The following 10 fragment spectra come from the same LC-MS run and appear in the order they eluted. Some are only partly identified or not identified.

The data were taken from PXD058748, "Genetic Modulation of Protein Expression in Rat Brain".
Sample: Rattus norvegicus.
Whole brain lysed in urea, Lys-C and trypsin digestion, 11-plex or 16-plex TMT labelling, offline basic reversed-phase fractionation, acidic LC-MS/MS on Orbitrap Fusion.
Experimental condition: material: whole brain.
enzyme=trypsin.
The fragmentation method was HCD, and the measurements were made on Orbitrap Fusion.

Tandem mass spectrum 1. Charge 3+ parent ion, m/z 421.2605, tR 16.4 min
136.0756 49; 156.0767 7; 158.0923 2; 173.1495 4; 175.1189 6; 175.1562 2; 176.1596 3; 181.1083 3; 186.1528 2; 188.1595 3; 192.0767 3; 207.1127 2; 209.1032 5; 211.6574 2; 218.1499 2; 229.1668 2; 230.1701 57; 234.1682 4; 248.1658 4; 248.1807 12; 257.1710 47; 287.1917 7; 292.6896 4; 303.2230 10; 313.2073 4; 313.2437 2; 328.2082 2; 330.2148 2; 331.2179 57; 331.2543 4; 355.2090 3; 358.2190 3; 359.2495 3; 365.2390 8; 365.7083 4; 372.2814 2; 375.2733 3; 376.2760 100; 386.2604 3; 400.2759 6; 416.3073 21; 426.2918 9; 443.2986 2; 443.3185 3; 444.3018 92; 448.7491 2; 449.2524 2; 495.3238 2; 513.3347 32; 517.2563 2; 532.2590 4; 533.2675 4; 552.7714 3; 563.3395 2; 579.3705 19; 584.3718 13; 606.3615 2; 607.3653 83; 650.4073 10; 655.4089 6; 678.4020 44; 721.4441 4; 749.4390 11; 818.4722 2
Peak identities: [(376.28, "y1"), (513.33, "y2"), (257.17, "y2++"), (584.37, "y3"), (292.69, "y3++"), (655.41, "y4"), (328.21, "y4++"), (818.47, "y5"), (331.22, "b1"), (444.30, "b2"), (607.37, "b3"), (678.40, "b4"), (749.44, "b5"), (359.25, "y1-NH3"), (495.32, "y2-H2O"), (426.29, "b2-H2O"), (303.22, "a1"), (416.31, "a2"), (579.37, "a3"), (650.41, "a4"), (721.44, "a5"), (181.11, "internal AH-CO"), (209.10, "internal AH"), (136.08, "Imm-Y"), (230.17, "cleaved tag")]
Sequence: (tmt)-TIYAAHK(tmt), 99%
Precursor error: +0.1 ppm
Backbone bonds with an ion: 6 of 6
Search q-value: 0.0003
Measured neutral mass: 1260.760 Da

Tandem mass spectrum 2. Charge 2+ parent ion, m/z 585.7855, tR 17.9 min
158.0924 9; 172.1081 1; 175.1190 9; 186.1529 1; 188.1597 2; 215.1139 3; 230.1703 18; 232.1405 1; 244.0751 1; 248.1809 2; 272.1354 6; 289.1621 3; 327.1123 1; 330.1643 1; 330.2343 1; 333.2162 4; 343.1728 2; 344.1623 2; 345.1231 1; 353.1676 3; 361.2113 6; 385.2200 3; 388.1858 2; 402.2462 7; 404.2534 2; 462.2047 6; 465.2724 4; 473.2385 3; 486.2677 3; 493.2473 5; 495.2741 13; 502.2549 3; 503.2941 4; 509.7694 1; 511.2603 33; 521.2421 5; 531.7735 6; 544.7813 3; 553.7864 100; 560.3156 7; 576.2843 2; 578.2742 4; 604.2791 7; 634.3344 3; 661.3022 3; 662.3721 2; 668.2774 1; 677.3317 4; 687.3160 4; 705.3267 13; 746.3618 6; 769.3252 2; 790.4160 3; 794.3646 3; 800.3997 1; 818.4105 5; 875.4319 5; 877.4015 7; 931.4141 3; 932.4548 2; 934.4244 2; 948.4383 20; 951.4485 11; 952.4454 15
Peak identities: [(175.12, "y1"), (232.14, "y2"), (289.16, "y3"), (402.25, "y4"), (503.29, "y5"), (361.21, "b1"), (521.24, "b2"), (668.28, "b3"), (769.33, "b4"), (158.09, "y1-NH3"), (215.11, "y2-NH3"), (272.14, "y3-NH3"), (385.22, "y4-NH3"), (486.27, "y5-NH3"), (746.36, "y7-CH4SO"), (604.28, "b3-CH4SO"), (705.33, "b4-CH4SO"), (818.41, "b5-CH4SO"), (875.43, "b6-CH4SO"), (932.45, "b7-CH4SO"), (333.22, "a1"), (493.25, "a2"), (553.79, "p-CH4SO++"), (230.17, "cleaved tag")]
Sequence: (tmt)-MC(cam)M(ox)TLGGR, 75%; or (tmt)-M(ox)C(cam)MTLGGR, 20%
Measured neutral mass: 1169.556 Da

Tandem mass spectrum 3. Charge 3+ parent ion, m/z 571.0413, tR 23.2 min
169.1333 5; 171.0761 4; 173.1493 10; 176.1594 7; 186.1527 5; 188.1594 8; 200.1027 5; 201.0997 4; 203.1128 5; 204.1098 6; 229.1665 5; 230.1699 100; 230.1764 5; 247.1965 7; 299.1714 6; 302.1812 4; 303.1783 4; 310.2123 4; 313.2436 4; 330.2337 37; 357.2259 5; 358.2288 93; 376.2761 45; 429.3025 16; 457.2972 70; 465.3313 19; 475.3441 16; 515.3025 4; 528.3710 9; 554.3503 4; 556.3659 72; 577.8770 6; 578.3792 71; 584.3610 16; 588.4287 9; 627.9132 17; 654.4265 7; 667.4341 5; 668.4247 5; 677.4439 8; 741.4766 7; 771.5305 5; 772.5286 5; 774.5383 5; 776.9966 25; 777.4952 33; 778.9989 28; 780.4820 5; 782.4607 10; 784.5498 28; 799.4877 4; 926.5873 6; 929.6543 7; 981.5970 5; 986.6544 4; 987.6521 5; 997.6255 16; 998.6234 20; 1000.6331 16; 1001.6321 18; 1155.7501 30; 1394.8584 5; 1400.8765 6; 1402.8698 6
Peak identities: [(376.28, "y1"), (475.34, "y2"), (929.65, "y4"), (465.33, "y4++"), (1155.75, "y6"), (578.38, "y6++"), (627.91, "y7++"), (677.44, "y8++"), (358.23, "b1"), (457.30, "b2"), (556.37, "b3"), (782.46, "b5"), (668.42, "b8++"), (330.23, "a1"), (429.30, "a2"), (528.37, "a3"), (584.36, "internal PEK(tmt)"), (780.48, "internal PEK(tmt)PV"), (230.17, "cleaved tag")]
Sequence: (tmt)-QVVPEK(tmt)PVK(tmt), 99%
Precursor error: +0.5 ppm
Backbone bonds with an ion: 6 of 8
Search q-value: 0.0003
Measured neutral mass: 1710.102 Da

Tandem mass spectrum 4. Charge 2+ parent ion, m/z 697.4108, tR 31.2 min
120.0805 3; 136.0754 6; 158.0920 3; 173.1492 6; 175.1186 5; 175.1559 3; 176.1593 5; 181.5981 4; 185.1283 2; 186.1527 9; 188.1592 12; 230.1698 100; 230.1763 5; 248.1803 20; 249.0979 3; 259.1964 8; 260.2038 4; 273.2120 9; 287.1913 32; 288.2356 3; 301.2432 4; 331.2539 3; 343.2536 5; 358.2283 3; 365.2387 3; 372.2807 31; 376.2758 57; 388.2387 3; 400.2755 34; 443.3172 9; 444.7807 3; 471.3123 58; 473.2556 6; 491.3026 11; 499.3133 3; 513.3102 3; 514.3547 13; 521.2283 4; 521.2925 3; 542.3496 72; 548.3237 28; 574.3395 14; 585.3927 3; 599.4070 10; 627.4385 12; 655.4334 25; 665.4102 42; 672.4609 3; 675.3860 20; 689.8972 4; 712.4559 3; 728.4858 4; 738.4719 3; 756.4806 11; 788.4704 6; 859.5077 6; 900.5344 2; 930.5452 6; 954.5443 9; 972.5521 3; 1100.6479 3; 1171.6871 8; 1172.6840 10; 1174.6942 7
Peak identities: [(376.28, "y1"), (491.30, "y2"), (287.19, "b1"), (400.28, "b2"), (471.31, "b3"), (542.35, "b4"), (655.43, "b5"), (756.48, "b6"), (574.34, "y3-CH4SO"), (675.39, "y4-CH4SO"), (788.47, "y5-CH4SO"), (859.51, "y6-CH4SO"), (930.55, "y7-CH4SO"), (738.47, "b6-H2O"), (954.54, "b8-CH4SO"), (259.20, "a1"), (372.28, "a2"), (443.32, "a3"), (514.35, "a4"), (627.44, "a5"), (728.49, "a6"), (665.41, "p-CH4SO++"), (185.13, "internal LA"), (230.17, "cleaved tag")]
Sequence: (tmt)-GLAAITM(ox)DK(tmt), 99%
Precursor error: +1.3 ppm
Backbone bonds with an ion: 8 of 8
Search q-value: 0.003
Measured neutral mass: 1392.807 Da

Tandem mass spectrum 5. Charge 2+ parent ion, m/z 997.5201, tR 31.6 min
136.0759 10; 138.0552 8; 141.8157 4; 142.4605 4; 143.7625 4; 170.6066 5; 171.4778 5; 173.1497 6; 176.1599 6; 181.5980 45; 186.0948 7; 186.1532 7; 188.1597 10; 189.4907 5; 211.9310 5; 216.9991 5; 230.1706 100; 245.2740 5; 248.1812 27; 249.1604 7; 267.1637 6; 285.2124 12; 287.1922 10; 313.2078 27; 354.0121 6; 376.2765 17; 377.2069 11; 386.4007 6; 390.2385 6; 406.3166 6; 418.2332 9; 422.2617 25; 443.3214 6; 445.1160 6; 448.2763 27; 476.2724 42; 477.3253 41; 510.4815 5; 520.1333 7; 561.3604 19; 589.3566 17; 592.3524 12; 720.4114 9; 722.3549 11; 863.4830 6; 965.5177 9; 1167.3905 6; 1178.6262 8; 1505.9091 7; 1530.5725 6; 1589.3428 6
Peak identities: [(376.28, "y1"), (477.33, "y2"), (592.35, "y3"), (720.41, "y4"), (1178.63, "y9"), (377.21, "b1"), (476.27, "b2-CH4SO"), (589.36, "b3-CH4SO"), (965.52, "p-CH4SO++"), (136.08, "Imm-Y"), (230.17, "cleaved tag")]
Sequence: (tmt)-M(ox)YIYSGNSLQDTK(tmt), 99%
Precursor error: +1.2 ppm
Backbone bonds with an ion: 6 of 12
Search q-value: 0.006
Measured neutral mass: 1993.026 Da

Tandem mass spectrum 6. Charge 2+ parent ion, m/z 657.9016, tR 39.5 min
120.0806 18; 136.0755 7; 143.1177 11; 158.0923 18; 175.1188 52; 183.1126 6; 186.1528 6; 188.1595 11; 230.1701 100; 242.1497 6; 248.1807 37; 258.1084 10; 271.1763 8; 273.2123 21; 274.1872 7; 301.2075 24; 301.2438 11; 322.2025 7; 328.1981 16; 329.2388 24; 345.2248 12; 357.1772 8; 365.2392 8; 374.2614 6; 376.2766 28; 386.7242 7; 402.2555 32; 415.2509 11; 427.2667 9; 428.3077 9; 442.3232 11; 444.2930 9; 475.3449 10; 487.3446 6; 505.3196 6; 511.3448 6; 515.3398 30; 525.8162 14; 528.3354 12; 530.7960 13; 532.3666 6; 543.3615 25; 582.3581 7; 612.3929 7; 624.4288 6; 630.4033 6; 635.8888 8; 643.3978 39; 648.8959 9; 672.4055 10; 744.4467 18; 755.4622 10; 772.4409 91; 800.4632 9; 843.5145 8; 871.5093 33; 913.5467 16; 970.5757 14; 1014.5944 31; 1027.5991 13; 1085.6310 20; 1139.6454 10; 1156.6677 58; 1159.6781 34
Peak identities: [(175.12, "y1"), (345.22, "y3"), (444.29, "y4"), (543.36, "y5"), (672.41, "y6"), (800.46, "y7"), (913.55, "y8"), (1014.59, "y9"), (301.21, "b1"), (402.26, "b2"), (515.34, "b3"), (643.40, "b4"), (772.44, "b5"), (871.51, "b6"), (970.58, "b7"), (1027.60, "b8"), (158.09, "y1-NH3"), (271.18, "y2-NH3"), (328.20, "y3-NH3"), (427.27, "y4-NH3"), (273.21, "a1"), (374.26, "a2"), (487.34, "a3"), (744.45, "a5"), (843.51, "a6"), (648.90, "p-H2O++"), (242.15, "internal LQ"), (258.11, "internal QE"), (357.18, "internal QEV"), (230.17, "cleaved tag")]
Sequence: (tmt)-ATLQEVVGLR, 99%
Precursor error: +1.3 ppm
Backbone bonds with an ion: 9 of 9
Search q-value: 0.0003
Measured neutral mass: 1313.789 Da

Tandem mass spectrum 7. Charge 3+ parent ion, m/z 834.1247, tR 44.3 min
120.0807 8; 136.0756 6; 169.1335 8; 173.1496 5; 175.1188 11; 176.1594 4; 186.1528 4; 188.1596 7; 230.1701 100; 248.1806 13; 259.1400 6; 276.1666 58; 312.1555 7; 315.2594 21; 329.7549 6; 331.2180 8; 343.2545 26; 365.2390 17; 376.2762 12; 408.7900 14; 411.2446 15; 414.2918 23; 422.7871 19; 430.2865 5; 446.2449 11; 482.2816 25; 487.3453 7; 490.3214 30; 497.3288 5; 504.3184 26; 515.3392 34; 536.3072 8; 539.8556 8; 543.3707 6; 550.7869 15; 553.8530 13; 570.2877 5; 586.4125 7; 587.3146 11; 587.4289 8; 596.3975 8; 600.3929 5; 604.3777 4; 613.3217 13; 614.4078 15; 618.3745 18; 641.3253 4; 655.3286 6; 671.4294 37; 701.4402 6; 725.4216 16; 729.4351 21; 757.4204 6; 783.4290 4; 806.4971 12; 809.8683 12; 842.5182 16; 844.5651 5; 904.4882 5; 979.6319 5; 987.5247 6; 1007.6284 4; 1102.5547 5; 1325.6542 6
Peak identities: [(175.12, "y1"), (276.17, "y2"), (587.31, "y5"), (757.42, "y7"), (904.49, "y8"), (587.43, "b1"), (844.57, "b4"), (422.79, "b4++"), (1007.63, "b5"), (504.32, "b5++"), (553.85, "b6++"), (618.37, "b7++"), (725.42, "b9++"), (259.14, "y2-NH3"), (570.29, "y5-NH3"), (987.52, "y9-CH4SO"), (1102.55, "y10-CH4SO"), (979.63, "a5"), (312.16, "internal PVD"), (120.08, "Imm-F"), (136.08, "Imm-Y"), (230.17, "cleaved tag")]
Sequence: (tmt)-K(tmt)VGTYVEVDM(ox)FGLPVDTR, 99%
Precursor error: +2.9 ppm
Backbone bonds with an ion: 11 of 17
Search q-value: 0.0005
Measured neutral mass: 2499.352 Da

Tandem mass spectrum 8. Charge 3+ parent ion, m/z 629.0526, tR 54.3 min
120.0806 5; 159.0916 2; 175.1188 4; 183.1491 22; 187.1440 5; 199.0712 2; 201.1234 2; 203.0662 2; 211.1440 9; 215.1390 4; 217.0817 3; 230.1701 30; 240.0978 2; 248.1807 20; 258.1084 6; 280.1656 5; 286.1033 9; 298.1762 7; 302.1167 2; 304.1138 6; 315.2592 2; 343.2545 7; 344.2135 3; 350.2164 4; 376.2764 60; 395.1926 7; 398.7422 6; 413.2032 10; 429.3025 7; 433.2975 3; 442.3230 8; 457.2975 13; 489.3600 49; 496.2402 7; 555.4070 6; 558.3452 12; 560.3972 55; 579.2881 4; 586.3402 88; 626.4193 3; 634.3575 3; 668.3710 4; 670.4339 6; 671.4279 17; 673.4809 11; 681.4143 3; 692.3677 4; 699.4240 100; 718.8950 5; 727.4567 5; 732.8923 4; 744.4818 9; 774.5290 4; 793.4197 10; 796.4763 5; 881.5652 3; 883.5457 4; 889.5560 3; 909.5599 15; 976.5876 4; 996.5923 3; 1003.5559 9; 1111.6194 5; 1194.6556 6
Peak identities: [(376.28, "y1"), (489.36, "y2"), (560.40, "y3"), (673.48, "y4"), (774.53, "y5"), (889.56, "y6"), (976.59, "y7"), (344.21, "b2"), (457.30, "b3"), (586.34, "b4"), (699.42, "b5"), (796.48, "b6"), (909.56, "b7"), (996.59, "b8"), (1111.62, "b9"), (681.41, "b5-H2O"), (1194.66, "b10-H2O"), (429.30, "a3"), (558.35, "a4"), (671.43, "a5"), (881.57, "a7"), (183.15, "internal LP-CO"), (187.14, "internal TL-CO"), (199.07, "internal DT-H2O"), (201.12, "internal LS"), (203.07, "internal SD"), (211.14, "internal LP"), (215.14, "internal TL"), (217.08, "internal DT"), (280.17, "internal PLS-H2O"), (286.10, "internal SDT-H2O"), (298.18, "internal PLS"), (304.11, "internal SDT"), (413.20, "internal PLSD"), (230.17, "cleaved tag")]
Sequence: (tmt)-GGLELPLSDTLAIK(tmt), 99%
Precursor error: +1.2 ppm
Backbone bonds with an ion: 12 of 13
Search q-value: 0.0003
Measured neutral mass: 1884.136 Da

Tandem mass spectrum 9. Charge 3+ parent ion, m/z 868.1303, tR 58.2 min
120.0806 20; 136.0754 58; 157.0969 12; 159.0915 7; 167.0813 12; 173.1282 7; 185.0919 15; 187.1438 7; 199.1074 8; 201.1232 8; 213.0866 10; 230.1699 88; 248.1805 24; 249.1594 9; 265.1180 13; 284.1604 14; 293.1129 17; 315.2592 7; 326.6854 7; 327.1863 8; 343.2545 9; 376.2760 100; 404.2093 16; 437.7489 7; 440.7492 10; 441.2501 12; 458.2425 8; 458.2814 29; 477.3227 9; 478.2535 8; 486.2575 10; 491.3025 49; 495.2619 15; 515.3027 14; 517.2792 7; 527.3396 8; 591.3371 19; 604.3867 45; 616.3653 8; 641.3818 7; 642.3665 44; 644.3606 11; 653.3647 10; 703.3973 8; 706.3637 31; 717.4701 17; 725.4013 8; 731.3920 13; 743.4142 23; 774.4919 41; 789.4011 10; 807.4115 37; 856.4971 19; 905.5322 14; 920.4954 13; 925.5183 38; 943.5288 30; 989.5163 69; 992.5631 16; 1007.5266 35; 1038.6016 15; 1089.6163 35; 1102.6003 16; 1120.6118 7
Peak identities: [(376.28, "y1"), (491.30, "y2"), (604.39, "y3"), (717.47, "y4"), (774.49, "y5"), (905.53, "y6"), (992.56, "y7"), (1089.62, "y8"), (478.25, "b2"), (591.34, "b3"), (706.36, "b4"), (807.41, "b5"), (920.50, "b6"), (1007.53, "b7"), (1120.61, "b8"), (527.34, "b3-CH4SO"), (642.37, "b4-CH4SO"), (743.41, "b5-CH4SO"), (789.40, "b5-H2O"), (856.50, "b6-CH4SO"), (943.53, "b7-CH4SO"), (989.52, "b7-H2O"), (1102.60, "b8-H2O"), (157.10, "internal PS-CO"), (167.08, "internal PS-H2O"), (173.13, "internal LS-CO"), (185.09, "internal PS"), (199.11, "internal TP"), (201.12, "internal LS"), (265.12, "internal YE-CO"), (293.11, "internal YE"), (136.08, "Imm-Y"), (230.17, "cleaved tag")]
Sequence: (tmt)-M(ox)TLDTLSIYETPSMGLLDK(tmt), 99%
Precursor error: +0.1 ppm
Backbone bonds with an ion: 15 of 18
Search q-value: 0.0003
Measured neutral mass: 2601.369 Da

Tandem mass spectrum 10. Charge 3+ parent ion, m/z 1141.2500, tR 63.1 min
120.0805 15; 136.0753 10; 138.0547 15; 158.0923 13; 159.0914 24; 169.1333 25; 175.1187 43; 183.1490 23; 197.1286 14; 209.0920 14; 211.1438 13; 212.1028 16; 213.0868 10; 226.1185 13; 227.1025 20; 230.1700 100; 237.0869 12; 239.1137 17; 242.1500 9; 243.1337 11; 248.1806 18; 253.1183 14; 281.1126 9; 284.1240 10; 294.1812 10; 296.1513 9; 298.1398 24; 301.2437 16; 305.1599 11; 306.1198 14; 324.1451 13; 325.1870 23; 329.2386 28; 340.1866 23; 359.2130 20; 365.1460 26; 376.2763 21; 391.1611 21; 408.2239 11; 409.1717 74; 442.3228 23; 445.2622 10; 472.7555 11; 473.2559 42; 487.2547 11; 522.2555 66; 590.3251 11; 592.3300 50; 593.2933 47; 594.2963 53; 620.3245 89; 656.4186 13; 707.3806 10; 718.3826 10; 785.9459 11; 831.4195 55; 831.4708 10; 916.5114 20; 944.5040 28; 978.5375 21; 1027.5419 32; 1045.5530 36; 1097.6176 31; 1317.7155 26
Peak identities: [(175.12, "y1"), (590.33, "y6"), (718.38, "y7"), (831.47, "y8"), (978.54, "y9"), (1317.72, "y12"), (359.21, "b1"), (473.26, "b2"), (620.32, "b3"), (831.42, "b5"), (944.50, "b6"), (1045.55, "b7"), (158.09, "y1-NH3"), (445.26, "a2"), (592.33, "a3"), (916.51, "a6"), (284.12, "internal EGP"), (325.19, "internal PNL"), (340.19, "internal PLE"), (487.25, "internal PLEF"), (120.08, "Imm-F"), (159.09, "Imm-W"), (230.17, "cleaved tag")]
Sequence: (tmt)-ENFPNLTHWEGPEPVQPLEFLQTSLGGR, 90%
Precursor error: -0.7 ppm
Backbone bonds with an ion: 12 of 27
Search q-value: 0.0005
Measured neutral mass: 3420.728 Da